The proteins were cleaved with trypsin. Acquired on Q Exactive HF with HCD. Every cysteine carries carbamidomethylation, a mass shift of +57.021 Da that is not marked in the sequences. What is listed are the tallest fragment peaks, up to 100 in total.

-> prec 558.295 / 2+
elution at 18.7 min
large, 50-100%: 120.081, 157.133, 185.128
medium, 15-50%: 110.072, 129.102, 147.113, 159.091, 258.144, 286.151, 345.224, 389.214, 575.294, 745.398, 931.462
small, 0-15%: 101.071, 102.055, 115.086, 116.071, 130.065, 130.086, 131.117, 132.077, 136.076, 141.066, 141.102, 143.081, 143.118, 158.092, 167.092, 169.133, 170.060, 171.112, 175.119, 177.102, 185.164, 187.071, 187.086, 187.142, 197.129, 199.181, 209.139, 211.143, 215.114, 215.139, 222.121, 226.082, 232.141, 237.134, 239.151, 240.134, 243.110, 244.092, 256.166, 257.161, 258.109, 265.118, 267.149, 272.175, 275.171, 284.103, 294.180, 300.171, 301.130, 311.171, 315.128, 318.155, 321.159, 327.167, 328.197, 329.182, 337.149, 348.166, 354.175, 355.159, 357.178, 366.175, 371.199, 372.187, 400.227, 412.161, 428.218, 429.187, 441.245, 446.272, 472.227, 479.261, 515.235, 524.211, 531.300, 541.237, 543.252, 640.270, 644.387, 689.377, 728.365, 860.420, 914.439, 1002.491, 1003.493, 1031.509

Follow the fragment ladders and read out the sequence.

The neutral mass of the precursor (m/z 558.295, 2+) is 1114.575 Da.

y-ion series, C-terminus onward, starting at 19.018 (water plus a proton):
y1 147.113: +128.095 = K
y2 275.171: +128.058 = Q
y3 389.214: +114.043 = N
y4 575.294: +186.080 = W
y6 745.398: +170.104 = a gap (could be A + V, or G + L/I, in either order)
y7 860.420: +115.022 = D
y8 931.462: +71.042 = A
y9 1002.491: +71.029 = A
Difference between MH+ and the last y ion: 113.09 = L/I

Beginning at a proton (1.007), read the b ions from the N-terminus:
b2 185.128: +184.121 = a gap (could be A + L/I, in either order)
b3 256.166: +71.038 = A
b5 428.218: +172.052 = a gap (could be D + G, in either order)

From b 428.218, y 745.398 and the neutral mass: 57.03 = G
From b 428.218, y 575.294 and the neutral mass: 113.08 = L/I

matched_peptide = LAADGIWNQK; calculated_mass = 1114.577 Da. Note that the steps do not separate L from I.

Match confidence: 95%
Assigned peaks:
101.07	imm. Q
115.09	internal-AA-CO
129.10	y1-H2O
130.09	y1-NH3
143.08	internal-AA
143.12	internal-GI-CO
147.11	y1
157.13	a2
159.09	imm. W
171.11	internal-GI
185.13	b2
187.07	internal-AD
215.11	internal-NQ-CO
243.11	internal-NQ
244.09	internal-ADG
256.17	b3
257.16	y2-H2O
258.11	internal-AAD
258.14	y2-NH3
272.18	internal-IW-CO
275.17	y2
300.17	internal-IW
301.13	internal-WN
315.13	internal-AADG
357.18	internal-ADGI
372.19	y3-NH3
389.21	y3
428.22	b5
429.19	internal-WNQ
575.29	y4
728.37	y6-NH3
745.40	y6
860.42	y7
914.44	y8-NH3
931.46	y8
1002.49	y9
1003.49	y9 isotope